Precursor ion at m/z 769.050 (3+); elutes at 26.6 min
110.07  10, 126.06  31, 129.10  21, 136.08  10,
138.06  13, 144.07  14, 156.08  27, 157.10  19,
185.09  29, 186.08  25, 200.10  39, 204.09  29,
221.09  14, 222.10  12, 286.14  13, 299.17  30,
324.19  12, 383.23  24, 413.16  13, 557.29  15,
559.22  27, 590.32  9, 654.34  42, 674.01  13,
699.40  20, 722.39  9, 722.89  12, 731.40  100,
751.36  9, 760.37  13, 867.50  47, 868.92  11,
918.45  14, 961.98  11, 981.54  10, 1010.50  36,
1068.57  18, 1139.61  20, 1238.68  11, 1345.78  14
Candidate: SPTPSVCGDPPRETNIKIEQH
How sure: probable, 90%
Modified residues: none
Elemental formula: C97H157N29O34S
Theoretical neutral mass: 2304.1168 Da
Matched intensity: 38%
Backbone bonds with an ion: 6 of 20
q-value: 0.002
Precursor neutral mass: 2304.128 Da
Stretches of unproven order: S1-P2, S5-V6, C7-D9, P10-Q20
Assignments: 110.07 [imm(H)], 156.08 [y1], 157.10 [a2], 185.09 [b2], 286.14 [b3], 559.22 [internal-PSVCGD], 674.01 [y18(3+)], 722.39 [y12-H2O(2+)], 722.89 [y12-NH3(2+)], 731.40 [y12(2+)], 868.92 [y15(2+)], 961.98 [y17(2+)], 1010.50 [y18(2+)]

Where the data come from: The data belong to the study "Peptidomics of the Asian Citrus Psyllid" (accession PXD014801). Material from Diaphorina citri was analysed. Undigested sample; no protease applied. Measured on Orbitrap Fusion Lumos.